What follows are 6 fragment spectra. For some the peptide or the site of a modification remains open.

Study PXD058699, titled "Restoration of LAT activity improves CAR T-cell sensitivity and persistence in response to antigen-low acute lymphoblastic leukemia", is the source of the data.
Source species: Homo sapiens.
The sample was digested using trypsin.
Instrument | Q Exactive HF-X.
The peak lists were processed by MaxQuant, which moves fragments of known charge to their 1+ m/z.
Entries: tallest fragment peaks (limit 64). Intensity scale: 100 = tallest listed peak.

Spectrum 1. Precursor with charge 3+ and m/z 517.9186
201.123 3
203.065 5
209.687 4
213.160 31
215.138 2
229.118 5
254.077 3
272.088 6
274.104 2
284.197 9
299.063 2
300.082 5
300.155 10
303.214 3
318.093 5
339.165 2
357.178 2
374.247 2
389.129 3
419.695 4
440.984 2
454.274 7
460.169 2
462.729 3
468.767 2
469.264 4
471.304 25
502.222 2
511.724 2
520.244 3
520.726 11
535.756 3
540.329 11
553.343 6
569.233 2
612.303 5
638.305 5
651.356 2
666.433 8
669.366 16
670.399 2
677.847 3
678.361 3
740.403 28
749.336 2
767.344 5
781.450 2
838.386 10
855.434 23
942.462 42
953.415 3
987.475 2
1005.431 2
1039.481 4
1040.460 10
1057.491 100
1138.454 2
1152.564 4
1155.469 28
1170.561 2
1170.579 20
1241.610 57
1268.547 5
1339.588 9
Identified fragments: 303.214 y2 +KR | 374.247 y3 +A | 471.304 y4 +P | 638.305 y5 +S[Phospho] | 767.344 y6 +E | 838.386 y7 +A | 419.695 y7(2+) | 953.415 y8 +D | 520.726 y9(2+) +S | 1155.469 y10 +D | 1268.547 y11 +I | 1339.588 y12 +A | 213.160 b2 +VI | 284.197 b3 +A | 454.274 y4-NH3 | 540.329 y5-H3PO4 | 669.366 y6-H3PO4 | 749.336 y6-H2O | 740.403 y7-H3PO4 | 855.434 y8-H3PO4 | 942.462 y9-H3PO4 | 511.724 y9-H2O(2+) | 1057.491 y10-H3PO4 | 1138.454 y10-NH3 | 569.233 y10-H2O(2+) | 1170.579 y11-H3PO4 | 1241.610 y12-H3PO4 | 677.847 y13-H3PO4(2+) | 201.123 internal ID-CO | 203.065 internal DS | 229.118 internal ID | 274.104 internal SDA | 300.082 internal DSD-H2O | 300.155 internal AID | 318.093 internal DSD | 389.129 internal DSDA
Candidate peptides:
1) VIAIDSDAES[Phospho]PAKR (99%)
Mods: phosphorylation on S10 | Precursor error: -0.1 ppm | Share of listed intensity explained: 84% | Backbone bonds with an ion: 11 of 13 | Protein match: Retinoblastoma-like protein 1 (RBL1, P28749) | Protein's organism: Homo sapiens | Measured neutral mass: 1550.734 Da | Order not fixed by the main ion series: V1-I2, K13-R14

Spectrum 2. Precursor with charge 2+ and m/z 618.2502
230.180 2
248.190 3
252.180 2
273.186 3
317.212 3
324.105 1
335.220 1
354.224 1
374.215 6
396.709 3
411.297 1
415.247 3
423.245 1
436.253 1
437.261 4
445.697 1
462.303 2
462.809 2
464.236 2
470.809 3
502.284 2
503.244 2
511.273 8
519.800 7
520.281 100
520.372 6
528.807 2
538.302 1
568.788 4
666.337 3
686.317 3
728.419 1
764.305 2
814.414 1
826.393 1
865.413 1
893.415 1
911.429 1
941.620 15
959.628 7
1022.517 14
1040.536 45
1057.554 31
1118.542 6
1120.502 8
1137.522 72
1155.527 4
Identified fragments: 374.215 y3 +QAR | 324.105 b2 +RS[Phospho] | 686.317 y6-H3PO4 | 814.414 y7-H3PO4 | 354.224 b3-H3PO4 | 764.305 b6-H3PO4
Candidate peptides:
1) RS[Phospho]KS[Phospho]QDQAR (90%)
Mods: phosphorylation on S2 and phosphorylation on S4 | Precursor error: +0.1 ppm | Share of listed intensity explained: 4% | Backbone bonds with an ion: 2 of 8 | Protein match: Serine/threonine-protein kinase PRP4 homolog (PRP4K, Q13523) | Protein's organism: Homo sapiens | Measured neutral mass: 1234.486 Da | Order not fixed by the main ion series: R1-S2, K3-D6, Q7-R9

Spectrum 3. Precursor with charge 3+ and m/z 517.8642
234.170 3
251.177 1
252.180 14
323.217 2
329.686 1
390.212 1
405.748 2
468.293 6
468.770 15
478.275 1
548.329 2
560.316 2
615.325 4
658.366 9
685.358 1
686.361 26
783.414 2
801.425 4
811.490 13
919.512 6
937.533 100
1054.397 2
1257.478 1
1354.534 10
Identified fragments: 1257.478 y11-H3PO4 | 1354.534 y12-H3PO4
Candidate peptides:
1) VPGEQGS[Phospho]DEEHC[Carbamidomethyl]K (60%)
Measured neutral mass: 1550.571 Da

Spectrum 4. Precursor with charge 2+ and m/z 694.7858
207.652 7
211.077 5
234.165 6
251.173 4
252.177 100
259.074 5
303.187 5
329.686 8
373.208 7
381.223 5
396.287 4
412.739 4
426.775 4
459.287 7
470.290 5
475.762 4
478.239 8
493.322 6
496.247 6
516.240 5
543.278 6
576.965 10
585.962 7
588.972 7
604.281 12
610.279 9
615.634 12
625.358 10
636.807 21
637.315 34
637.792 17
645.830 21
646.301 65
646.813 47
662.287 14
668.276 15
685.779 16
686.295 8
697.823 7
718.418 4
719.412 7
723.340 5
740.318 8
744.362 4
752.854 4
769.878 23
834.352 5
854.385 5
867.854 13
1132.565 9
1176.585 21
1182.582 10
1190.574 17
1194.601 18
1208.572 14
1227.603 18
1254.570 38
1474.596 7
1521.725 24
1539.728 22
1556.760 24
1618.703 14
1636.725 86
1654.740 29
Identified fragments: 373.208 y3 +PEK | 740.318 y6 +VTS[Phospho] | 543.278 y5-H3PO4 | 259.074 b2-H2O | 685.779 p-H2O(2+)
Candidate peptides:
1) EM[Oxidation]EDKVTS[Phospho]PEK (60%)
2) EM[Oxidation]EDKVT[Phospho]SPEK (30%)
Same sequence; the site is what is uncertain.
Protein match: cAMP-regulated phosphoprotein 19 (ARPP19, P56211) | Protein's organism: Homo sapiens | Measured neutral mass: 1387.557 Da

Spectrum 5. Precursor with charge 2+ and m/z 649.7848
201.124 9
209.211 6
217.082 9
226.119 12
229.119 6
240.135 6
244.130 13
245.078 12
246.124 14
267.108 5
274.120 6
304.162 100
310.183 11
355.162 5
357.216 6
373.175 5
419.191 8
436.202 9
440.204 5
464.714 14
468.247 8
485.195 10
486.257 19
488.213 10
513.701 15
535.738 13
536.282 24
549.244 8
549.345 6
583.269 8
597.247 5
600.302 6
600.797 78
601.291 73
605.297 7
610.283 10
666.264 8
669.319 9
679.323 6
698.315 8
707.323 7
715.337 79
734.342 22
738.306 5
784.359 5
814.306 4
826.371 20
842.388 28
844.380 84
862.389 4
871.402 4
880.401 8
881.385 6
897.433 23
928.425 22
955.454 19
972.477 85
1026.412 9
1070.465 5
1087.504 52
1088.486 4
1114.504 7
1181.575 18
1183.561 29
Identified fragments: 304.162 y2 +ER | 419.191 y3 +D | 1070.465 y8 | 535.738 y8(2+) | 229.119 b2 +LD | 357.216 b3 +K | 486.257 b4 +E | 600.302 b5 +N | 488.213 y4-H3PO4 | 601.291 y5-H3PO4 | 715.337 y6-H3PO4 | 844.380 y7-H3PO4 | 972.477 y8-H3PO4 | 1087.504 y9-H3PO4 | 468.247 b4-H2O | 583.269 b5-NH3 | 897.433 b8-H3PO4 | 201.124 a2 | 600.797 p-H3PO4(2+) | 217.082 internal DE-CO | 244.130 internal DK | 245.078 internal DE | 355.162 internal DKE-H2O | 373.175 internal DKE
Candidate peptides:
1) LDKENLS[Phospho]DER (99%)
Mods: phosphorylation on S7 | Precursor error: -0.1 ppm | Share of listed intensity explained: 63% | Backbone bonds with an ion: 6 of 9 | Protein match: Regulator of nonsense transcripts 3B (UPF3B, Q9BZI7) | Protein's organism: Homo sapiens | Measured neutral mass: 1297.555 Da | Order not fixed by the main ion series: L1-D2, L6-S7, E9-R10

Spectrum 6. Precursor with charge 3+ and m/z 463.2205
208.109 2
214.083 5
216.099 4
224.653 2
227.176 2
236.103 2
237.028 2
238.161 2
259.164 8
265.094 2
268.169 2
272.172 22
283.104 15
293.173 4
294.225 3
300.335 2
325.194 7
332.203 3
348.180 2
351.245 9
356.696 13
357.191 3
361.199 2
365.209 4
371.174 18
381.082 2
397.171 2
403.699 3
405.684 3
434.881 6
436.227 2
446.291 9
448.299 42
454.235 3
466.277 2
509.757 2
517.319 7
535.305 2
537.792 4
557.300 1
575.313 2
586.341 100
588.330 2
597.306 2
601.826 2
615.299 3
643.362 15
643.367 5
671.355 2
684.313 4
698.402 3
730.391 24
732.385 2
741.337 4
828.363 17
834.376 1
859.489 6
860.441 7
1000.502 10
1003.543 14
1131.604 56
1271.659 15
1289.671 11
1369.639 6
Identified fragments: 272.172 y2 +PR | 615.299 y12(2+) | 216.099 b3 +SAG | 535.305 y5-H3PO4 | 859.489 y8-H3PO4 | 1003.543 y10-H3PO4 | 537.792 y11-H3PO4(2+) | 1131.604 y12-H3PO4 | 601.826 y13-H3PO4(2+) | 509.757 b12-H3PO4(2+)
Candidate peptides:
1) SAGAGSPARPPS[Phospho]PR (85%)
2) SAGAGS[Phospho]PARPPSPR (15%)
Same sequence; the site is what is uncertain.
Mods: phosphorylation on S12 | Precursor error: -0.6 ppm | Share of listed intensity explained: 21% | Backbone bonds with an ion: 3 of 13 | Protein match: U7 snRNA-associated Sm-like protein LSm11 (LSM11, P83369) | Protein's organism: Homo sapiens | Measured neutral mass: 1386.640 Da | Order not fixed by the main ion series: S1-A2, A4-S12, P13-R14